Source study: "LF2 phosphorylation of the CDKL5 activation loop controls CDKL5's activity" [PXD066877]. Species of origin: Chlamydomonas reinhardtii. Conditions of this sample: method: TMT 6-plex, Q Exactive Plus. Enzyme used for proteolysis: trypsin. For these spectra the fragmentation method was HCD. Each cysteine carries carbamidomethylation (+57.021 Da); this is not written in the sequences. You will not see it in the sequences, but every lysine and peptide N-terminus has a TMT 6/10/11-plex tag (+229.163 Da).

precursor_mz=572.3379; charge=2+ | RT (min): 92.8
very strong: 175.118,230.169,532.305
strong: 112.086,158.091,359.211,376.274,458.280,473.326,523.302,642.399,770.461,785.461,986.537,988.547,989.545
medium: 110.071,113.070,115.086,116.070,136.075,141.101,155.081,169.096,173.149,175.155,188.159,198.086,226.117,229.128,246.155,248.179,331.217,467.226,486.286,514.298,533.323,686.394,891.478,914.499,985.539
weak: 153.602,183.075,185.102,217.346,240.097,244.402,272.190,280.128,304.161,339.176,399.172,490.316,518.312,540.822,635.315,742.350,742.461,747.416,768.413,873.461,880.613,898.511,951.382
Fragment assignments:
- 112.086: R-NH3 immonium
- 158.091: y1-NH3
- 175.118: y1
- 229.128: y2-NH3
- 230.169: tag ion
- 246.155: y2
- 331.217: a1
- 359.211: b1
- 458.280: b2
- 642.399: b4
- 686.394: y6
- 742.461: a5
- 770.461: b5
- 785.461: y7
- 898.511: b6
Candidate: EVLAQQAR
Confidence: 0.98
PTMs: only the fixed ones; Mass error: +0.2 ppm; Backbone bonds with an ion: 6 of 7; Protein match: PF6 protein (CHLRE_10g434400v5, Q9ATK5); Location: 1796-1803; Species: Chlamydomonas reinhardtii; Precursor neutral mass: 1142.661 Da; Residues whose order the peaks leave open: L3-A4